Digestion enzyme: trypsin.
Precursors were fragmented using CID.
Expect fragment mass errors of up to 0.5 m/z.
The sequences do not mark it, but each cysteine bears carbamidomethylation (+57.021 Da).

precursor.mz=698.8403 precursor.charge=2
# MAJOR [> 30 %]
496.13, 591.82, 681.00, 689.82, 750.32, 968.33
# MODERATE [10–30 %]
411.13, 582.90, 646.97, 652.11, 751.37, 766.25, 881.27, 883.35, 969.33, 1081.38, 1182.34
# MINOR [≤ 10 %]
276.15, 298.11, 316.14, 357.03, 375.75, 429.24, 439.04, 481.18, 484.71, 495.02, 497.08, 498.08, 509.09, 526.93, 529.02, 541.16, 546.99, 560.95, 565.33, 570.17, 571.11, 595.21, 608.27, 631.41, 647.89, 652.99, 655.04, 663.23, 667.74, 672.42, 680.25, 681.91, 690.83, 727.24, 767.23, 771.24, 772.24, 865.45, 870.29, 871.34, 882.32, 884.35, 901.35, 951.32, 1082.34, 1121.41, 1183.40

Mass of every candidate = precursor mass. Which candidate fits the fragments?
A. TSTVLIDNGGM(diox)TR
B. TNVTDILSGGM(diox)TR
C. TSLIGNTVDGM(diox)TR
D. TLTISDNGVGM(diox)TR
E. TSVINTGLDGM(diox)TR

Answer: D

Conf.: fairly high
Identified fragments: 689.82 is prec-H2O++, 968.33 is y9, 591.82 is y11++, 496.13 is y4, 881.27 is y8, 969.33 is y9 13C, 1182.34 is y11, 411.13 is b4-H2O, 1081.38 is y10, 582.90 is y11-H2O++, 652.11 is y6, 766.25 is y7, 883.35 is b9-H2O, 901.35 is b9, 276.15 is y2, 298.11 is b3-H2O, 1183.40 is y11 13C, 1121.41 is b11, 882.32 is y8 13C, 439.04 is y3, 497.08 is y4 13C, 727.24 is b7-H2O, 652.99 is y6 13C, 1082.34 is y10 13C, 316.14 is b3, 595.21 is y5, 484.71 is y9++, 429.24 is b4, 951.32 is y9-NH3, 767.23 is y7 13C, 541.16 is y10++